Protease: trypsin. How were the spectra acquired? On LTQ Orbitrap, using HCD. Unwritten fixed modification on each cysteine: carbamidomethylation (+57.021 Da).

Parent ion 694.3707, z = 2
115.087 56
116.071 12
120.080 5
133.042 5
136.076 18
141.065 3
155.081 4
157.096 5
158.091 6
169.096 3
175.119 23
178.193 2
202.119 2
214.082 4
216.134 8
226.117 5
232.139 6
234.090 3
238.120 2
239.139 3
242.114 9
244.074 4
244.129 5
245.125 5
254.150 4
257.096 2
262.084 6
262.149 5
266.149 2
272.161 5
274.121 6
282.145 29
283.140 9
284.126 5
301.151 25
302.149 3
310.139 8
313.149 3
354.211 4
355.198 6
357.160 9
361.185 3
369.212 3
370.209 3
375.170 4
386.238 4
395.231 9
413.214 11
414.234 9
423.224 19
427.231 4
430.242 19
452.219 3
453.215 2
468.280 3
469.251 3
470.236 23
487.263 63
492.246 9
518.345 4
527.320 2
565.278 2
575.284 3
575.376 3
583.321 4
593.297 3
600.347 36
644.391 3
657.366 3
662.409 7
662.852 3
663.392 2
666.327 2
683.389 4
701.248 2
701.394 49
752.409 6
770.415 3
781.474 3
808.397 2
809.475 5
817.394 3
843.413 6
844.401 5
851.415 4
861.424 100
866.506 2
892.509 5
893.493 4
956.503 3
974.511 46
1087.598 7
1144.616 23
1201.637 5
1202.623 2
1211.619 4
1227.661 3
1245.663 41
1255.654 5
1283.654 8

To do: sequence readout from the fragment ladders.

Precursor m/z 694.3707, charge 2+, neutral mass 1386.727 Da.

Here is the y series, read from the C-terminus and starting from water plus a proton (19.018):
y1 175.119: +156.101 = R
y2 262.149: +87.030 = S
y4 430.242: +168.093 = tentatively A + P, order unknown
y5 487.263: +57.021 = G
y6 600.347: +113.084 = L/I
y7 701.394: +101.047 = T
y8 861.424: +160.030 = C(+57.02)
y9 974.511: +113.087 = L/I
y10 1087.598: +113.087 = L/I
y11 1144.616: +57.018 = G
y12 1245.663: +101.047 = T
MH+ minus the last y ion: 142.07 = perhaps A + A

With a proton (1.007) as the starting point, the b ladder from the N-terminus reads:
b2 244.129: +243.122 = tentatively D + K, or R + S, order unknown
b3 301.151: +57.022 = G
b4 414.234: +113.083 = L/I
b5 527.320: +113.086 = L/I

These singly charged ions give only part of the sequence: {142.07}TGLLCTLG{168.093}SR. Any L could be I.

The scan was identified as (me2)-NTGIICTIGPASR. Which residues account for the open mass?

142.07 Da is (me2)-N, whose residues add up to 142.074.
168.093 Da is PA, whose residues add up to 168.090.
Peptide mass: 1386.729 Da (calculated).

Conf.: 90%
Labelled peaks: 115.087 = a1, 133.042 = C(cam) immonium, 155.081 = int. GP, 158.091 = y1-17, 169.096 = int. PA, 175.119 = y1, 216.134 = a2, 226.117 = b2-18, 234.090 = int. CT-28, 244.074 = int. CT-18, 244.129 = b2, 245.125 = y2-17, 254.150 = int. TGI-18, 262.084 = int. CT, 262.149 = y2, 272.161 = int. TGI, 274.121 = int. IC, 283.140 = b3-18, 284.126 = b3-17, 301.151 = b3, 313.149 = int. GPAS, 357.160 = int. ICT-18, 369.212 = int. TIGP, 375.170 = int. ICT, 386.238 = a4, 413.214 = y4-17, 414.234 = b4, 430.242 = y4, 469.251 = y5-18, 470.236 = y5-17, 487.263 = y5, 527.320 = b5, 583.321 = y6-17, 600.347 = y6, 683.389 = y7-18, 701.394 = y7, 843.413 = y8-18, 844.401 = y8-17, 861.424 = y8, 956.503 = y9-18, 974.511 = y9, 1087.598 = y10, 1144.616 = y11, 1227.661 = y12-18, 1245.663 = y12